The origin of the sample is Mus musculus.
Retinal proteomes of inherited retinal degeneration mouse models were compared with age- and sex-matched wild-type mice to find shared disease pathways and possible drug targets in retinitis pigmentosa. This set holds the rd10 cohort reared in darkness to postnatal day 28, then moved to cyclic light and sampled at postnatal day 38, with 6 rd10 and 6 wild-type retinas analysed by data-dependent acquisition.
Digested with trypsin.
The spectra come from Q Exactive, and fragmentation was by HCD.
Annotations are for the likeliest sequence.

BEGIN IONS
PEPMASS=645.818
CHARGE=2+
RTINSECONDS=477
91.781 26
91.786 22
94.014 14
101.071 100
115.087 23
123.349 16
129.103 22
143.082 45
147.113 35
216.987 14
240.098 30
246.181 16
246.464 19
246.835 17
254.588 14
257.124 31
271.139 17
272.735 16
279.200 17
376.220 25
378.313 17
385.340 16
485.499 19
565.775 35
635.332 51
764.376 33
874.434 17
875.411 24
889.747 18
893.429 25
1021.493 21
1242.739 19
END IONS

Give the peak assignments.
147.113 [y1 +K], 376.220 [y3 +TQ], 635.332 [y6 +SAT], 764.376 [y7 +E], 143.082 [b2 +AA], 271.139 [b3 +Q], 129.103 [y1-H2O], 874.434 [y8-H2O], 875.411 [y8-NH3], 565.775 [y10-H2O²⁺], 115.087 [a2], 101.071 [immonium Q]

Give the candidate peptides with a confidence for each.
AAQQQESATTQK
Reliability: 0.99
Lower-ranked matches: nothing close